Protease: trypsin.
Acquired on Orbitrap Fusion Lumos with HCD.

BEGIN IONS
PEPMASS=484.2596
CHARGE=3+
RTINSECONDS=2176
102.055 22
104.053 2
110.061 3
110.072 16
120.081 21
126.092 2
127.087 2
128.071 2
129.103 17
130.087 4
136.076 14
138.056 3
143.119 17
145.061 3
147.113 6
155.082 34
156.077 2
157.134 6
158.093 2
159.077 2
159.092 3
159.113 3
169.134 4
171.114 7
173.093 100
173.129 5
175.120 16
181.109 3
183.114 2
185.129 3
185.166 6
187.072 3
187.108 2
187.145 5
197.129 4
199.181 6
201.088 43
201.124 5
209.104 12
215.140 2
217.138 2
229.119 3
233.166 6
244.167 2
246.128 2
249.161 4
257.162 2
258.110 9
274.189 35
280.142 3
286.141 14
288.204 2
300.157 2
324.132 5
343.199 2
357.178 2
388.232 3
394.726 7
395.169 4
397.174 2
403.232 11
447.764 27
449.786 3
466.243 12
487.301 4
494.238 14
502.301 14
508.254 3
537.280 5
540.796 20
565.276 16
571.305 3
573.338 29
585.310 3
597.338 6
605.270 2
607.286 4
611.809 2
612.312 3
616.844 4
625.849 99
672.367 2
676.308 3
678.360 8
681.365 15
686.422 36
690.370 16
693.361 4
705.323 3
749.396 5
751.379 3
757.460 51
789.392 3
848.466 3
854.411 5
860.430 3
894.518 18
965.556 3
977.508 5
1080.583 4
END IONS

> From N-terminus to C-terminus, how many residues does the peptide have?
14 amino acid residues.

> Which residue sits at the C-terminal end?
Arginine, written R.

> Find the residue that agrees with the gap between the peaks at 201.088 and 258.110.
Gap 57.022: glycine (G), residue mass 57.021.

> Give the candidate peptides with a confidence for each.
AEGLDAHALAVEVR [0.99]

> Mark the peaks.
a2 173.093, y12 2+ 625.849, y7 757.460, b2 201.088, y6 686.422, y2 274.189, y5 573.338, y8 2+ 447.764, imm. E 102.055, y10 2+ 540.796, y8 894.518, int GL-CO 143.119, y13 2+ 690.370, y1 175.120, imm. H 110.072, y13-H2O 2+ 681.365, y4 502.301, int GLD 286.141, int AH 209.104, y3 403.232, b3 258.110, int GL 171.114, y11 2+ 597.338, int AL-CO 157.134, int DAH 324.132, int LD-CO 201.124, y12-H2O 2+ 616.844, int DAHA 395.169, y10 1080.583, y9 965.556, int LD 229.119, int AHA 280.142, b9-H2O 860.430, b7-H2O 676.308, int AH-CO 181.109, int EG 187.072, int AL 185.129, int GLDA 357.178, y1-NH3 158.093, int EGL 300.157, y2-NH3 257.162, int EG-CO 159.077

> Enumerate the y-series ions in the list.
y1, y2, y3, y4, y5, y6, y7, y8, y9, y10, y11, y12 and y13.